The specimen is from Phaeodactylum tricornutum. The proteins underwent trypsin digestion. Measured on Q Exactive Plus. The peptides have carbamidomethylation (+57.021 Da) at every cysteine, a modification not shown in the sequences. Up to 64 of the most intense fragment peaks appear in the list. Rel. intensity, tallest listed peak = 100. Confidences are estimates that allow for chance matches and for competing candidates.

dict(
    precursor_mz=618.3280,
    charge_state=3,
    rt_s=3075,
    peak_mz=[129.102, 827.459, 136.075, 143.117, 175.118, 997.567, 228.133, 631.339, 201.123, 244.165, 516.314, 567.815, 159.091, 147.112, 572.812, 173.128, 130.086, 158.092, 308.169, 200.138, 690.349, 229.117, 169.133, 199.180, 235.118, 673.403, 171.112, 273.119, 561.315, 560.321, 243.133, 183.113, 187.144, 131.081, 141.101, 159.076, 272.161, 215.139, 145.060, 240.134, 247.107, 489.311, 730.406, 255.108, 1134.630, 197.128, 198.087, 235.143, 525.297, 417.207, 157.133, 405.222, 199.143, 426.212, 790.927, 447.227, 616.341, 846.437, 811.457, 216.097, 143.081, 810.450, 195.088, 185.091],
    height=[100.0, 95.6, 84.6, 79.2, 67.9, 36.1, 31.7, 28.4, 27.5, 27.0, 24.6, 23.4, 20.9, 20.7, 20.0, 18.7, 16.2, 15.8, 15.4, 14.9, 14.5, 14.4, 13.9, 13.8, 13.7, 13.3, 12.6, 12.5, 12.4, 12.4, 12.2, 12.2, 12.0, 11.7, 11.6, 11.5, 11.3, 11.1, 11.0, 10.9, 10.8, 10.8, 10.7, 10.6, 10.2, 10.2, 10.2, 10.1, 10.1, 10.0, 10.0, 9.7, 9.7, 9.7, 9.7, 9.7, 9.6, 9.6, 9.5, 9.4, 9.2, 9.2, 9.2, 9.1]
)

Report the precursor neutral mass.
1851.962 Da, calculated as (m/z − 1.00728) × 3.

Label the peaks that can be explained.
175.118 is y(1), 516.314 is y(4), 631.339 is y(5), 730.406 is y(6), 827.459 is y(7), 997.567 is y(9), 1134.630 is y(10), 567.815 is y(10)(2+), 616.341 is y(11)(2+), 790.927 is y(14)(2+), 145.060 is b(2), 273.119 is b(3), 158.092 is y(1)-17, 846.437 is y(15)-17(2+), 255.108 is b(3)-18, 308.169 is internal HGI, 405.222 is internal PHGI, 136.075 is Y immonium

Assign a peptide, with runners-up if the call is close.
GSQYVSPHGIPVDLLDR
Probability correct: 0.90
Runners-up: n/a